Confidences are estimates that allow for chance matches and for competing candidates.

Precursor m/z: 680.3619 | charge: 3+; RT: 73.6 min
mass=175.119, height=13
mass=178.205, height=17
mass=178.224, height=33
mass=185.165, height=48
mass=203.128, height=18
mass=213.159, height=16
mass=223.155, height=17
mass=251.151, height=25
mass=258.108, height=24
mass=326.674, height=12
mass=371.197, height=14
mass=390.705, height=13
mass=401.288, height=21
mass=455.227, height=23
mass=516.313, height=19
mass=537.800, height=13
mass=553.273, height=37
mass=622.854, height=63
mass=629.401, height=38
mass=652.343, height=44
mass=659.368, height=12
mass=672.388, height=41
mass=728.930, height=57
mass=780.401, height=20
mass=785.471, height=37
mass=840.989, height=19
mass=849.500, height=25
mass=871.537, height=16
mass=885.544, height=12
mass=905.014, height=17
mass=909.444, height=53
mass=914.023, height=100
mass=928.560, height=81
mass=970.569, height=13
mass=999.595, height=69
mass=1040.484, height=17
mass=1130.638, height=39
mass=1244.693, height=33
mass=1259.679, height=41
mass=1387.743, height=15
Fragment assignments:
175.119,y1 +R
401.288,y3 +LL
516.313,y4 +D
629.401,y5 +I
871.537,y6 +K[GG]
928.560,y7 +G
999.595,y8 +A
1130.638,y9 +M
1259.679,y10 +E
1387.743,y11 +Q
251.151,b2 +HL
553.273,b5 +SSQ
652.343,b6 +V
326.674,b6++
780.401,b7 +Q
390.705,b7++
909.444,b8 +E
455.227,b8++
1040.484,b9 +M
223.155,a2
258.108,internal QE
First choice: HLSSQVQEMAGK[GG]IDLLR (prob. 99%)
PTMs: a diglycine remnant of ubiquitin on K12
Chemical formula: C86H147N27O28S
Precursor error: +0.4 ppm
Explained intensity: 52%
Backbone bonds with an ion: 12 of 16
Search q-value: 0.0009
Observed mass: 2038.064 Da

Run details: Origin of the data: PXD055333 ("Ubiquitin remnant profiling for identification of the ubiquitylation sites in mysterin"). This sample is of Homo sapiens origin. Sample conditions: strain: HEK293T; material: cells; genotype: mysterin RING finger mutant (H4014N) overexpression; extract: K-ε-GG ubiquitin remnant peptide enrichment. For digestion, trypsin was used. Tandem mass spectra were obtained on Orbitrap Fusion Lumos by means of HCD fragmentation.